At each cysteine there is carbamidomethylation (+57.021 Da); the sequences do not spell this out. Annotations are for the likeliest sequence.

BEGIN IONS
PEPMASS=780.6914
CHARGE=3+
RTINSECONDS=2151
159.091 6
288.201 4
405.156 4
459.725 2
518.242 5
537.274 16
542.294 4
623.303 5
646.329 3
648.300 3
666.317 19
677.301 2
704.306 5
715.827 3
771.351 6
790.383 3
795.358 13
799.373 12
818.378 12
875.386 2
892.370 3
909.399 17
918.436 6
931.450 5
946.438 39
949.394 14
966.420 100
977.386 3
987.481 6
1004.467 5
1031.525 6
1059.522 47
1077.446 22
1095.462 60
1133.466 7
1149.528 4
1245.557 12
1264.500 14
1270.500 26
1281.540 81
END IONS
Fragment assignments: 537.274 = y4, 666.317 = y5, 795.358 = y6, 909.399 = y7, 966.420 = y8, 1095.462 = y9, 1281.540 = y10, 771.351 = y12^2, 542.294 = b6, 799.373 = b8, 946.438 = b9, 1059.522 = b10, 623.303 = b11^2, 648.300 = y5-18, 892.370 = y7-17, 949.394 = y8-17, 1077.446 = y9-18, 1031.525 = a10, 405.156 = int. PCF, 518.242 = int. PCFI, 159.091 = immonium W
Ranking:
- AGLGDKPCFIWEGNEESFQR 0.99
Mods: only the fixed ones
Intensity explained: 79%
Cleavages seen: 10 of 19
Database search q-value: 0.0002
Protein match: Acetyl-coenzyme A synthetase (PPAR00522_LOCUS11893, A0A6U0VSC6)
Location: 102-121
Measured neutral mass: 2339.052 Da
Stretches of unproven order: A1-K6, P7-C8, S17-R20

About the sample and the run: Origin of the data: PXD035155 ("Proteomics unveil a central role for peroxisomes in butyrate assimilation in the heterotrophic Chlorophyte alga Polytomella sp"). This sample is of Polytomella sp. SAG 198.80 origin. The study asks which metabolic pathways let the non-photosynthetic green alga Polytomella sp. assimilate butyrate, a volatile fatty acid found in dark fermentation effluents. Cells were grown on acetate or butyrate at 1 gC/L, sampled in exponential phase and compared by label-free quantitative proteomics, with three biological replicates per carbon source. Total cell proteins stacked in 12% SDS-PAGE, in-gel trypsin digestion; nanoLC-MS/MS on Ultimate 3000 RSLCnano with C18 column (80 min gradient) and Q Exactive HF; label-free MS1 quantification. Proteins were cut into peptides with trypsin. Instrument for these spectra: Q Exactive HF.